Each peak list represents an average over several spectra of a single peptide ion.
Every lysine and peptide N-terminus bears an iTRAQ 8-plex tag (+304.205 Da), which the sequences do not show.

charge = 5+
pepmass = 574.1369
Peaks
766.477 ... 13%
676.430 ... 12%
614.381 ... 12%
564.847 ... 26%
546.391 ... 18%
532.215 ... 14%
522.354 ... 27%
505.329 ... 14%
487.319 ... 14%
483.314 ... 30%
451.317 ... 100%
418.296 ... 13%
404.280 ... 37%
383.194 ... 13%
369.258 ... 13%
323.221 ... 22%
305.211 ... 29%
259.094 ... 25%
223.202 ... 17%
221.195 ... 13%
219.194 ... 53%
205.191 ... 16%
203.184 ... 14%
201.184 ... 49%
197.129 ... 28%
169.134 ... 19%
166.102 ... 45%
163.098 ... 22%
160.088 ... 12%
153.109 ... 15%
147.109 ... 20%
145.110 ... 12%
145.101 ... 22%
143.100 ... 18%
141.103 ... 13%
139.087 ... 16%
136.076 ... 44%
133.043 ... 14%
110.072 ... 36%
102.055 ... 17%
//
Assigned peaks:
m/z 451.32: y1 +K
m/z 369.26: b1^2 +K
m/z 483.31: b3^2 +VE
m/z 564.85: b4^2 +Y
m/z 102.06: imm. E
m/z 110.07: imm. H
m/z 136.08: imm. Y
m/z 305.21: tag ion
Leading candidate: KVEYPVAVVEGHNNATVK
How sure: 60%

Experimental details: The sample material stems from Escherichia coli. Acquired with HCD fragmentation.